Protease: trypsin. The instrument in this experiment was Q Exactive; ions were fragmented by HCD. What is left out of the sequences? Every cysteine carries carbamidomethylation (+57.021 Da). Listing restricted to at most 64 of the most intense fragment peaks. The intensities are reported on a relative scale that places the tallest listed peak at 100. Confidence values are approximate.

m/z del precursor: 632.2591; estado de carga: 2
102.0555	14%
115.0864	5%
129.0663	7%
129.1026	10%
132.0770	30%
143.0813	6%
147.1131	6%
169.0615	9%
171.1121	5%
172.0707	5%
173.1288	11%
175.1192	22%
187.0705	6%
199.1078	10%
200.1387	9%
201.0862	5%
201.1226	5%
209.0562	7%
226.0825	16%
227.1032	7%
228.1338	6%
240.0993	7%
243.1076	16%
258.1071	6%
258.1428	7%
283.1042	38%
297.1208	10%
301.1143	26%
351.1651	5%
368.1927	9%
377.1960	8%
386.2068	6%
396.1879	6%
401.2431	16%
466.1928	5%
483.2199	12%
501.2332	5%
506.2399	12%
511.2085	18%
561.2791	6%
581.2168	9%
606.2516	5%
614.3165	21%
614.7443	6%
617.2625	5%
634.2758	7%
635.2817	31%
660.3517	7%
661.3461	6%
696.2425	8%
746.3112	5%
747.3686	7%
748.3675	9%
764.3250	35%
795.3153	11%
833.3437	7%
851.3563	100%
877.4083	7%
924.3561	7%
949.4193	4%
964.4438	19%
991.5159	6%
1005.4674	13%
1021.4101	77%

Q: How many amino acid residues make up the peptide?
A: It contains 10 residues.

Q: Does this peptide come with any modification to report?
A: No reportable modification.

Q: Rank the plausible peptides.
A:
1) NQPEVDMCDR	firm, 99%

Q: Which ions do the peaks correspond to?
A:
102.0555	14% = imm(E)
115.0864	5% = ?
129.0663	7% = ?
129.1026	10% = ?
132.0770	30% = ?
143.0813	6% = ?
147.1131	6% = ?
169.0615	9% = ?
171.1121	5% = ?
172.0707	5% = ?
173.1288	11% = ?
175.1192	22% = y1
187.0705	6% = ?
199.1078	10% = ?
200.1387	9% = ?
201.0862	5% = ?
201.1226	5% = ?
209.0562	7% = ?
226.0825	16% = b2-17
227.1032	7% = ?
228.1338	6% = ?
240.0993	7% = ?
243.1076	16% = b2
258.1071	6% = ?
258.1428	7% = ?
283.1042	38% = ?
297.1208	10% = ?
301.1143	26% = ?
351.1651	5% = ?
368.1927	9% = ?
377.1960	8% = ?
386.2068	6% = ?
396.1879	6% = ?
401.2431	16% = ?
466.1928	5% = ?
483.2199	12% = ?
501.2332	5% = ?
506.2399	12% = ?
511.2085	18% = y8^2+
561.2791	6% = ?
581.2168	9% = y4
606.2516	5% = ?
614.3165	21% = ?
614.7443	6% = ?
617.2625	5% = ?
634.2758	7% = ?
635.2817	31% = ?
660.3517	7% = ?
661.3461	6% = ?
696.2425	8% = y5
746.3112	5% = ?
747.3686	7% = ?
748.3675	9% = ?
764.3250	35% = ?
795.3153	11% = y6
833.3437	7% = ?
851.3563	100% = ?
877.4083	7% = ?
924.3561	7% = y7
949.4193	4% = ?
964.4438	19% = ?
991.5159	6% = ?
1005.4674	13% = ?
1021.4101	77% = y8

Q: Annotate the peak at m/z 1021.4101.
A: The m/z 1021.4101 peak is y8, meaning the last 8 residues (PEVDMCDR), charge 1+.

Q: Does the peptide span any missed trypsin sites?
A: It has none.

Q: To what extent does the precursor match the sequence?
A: By calculation the m/z is 632.2583, which means an error of +1.3 ppm.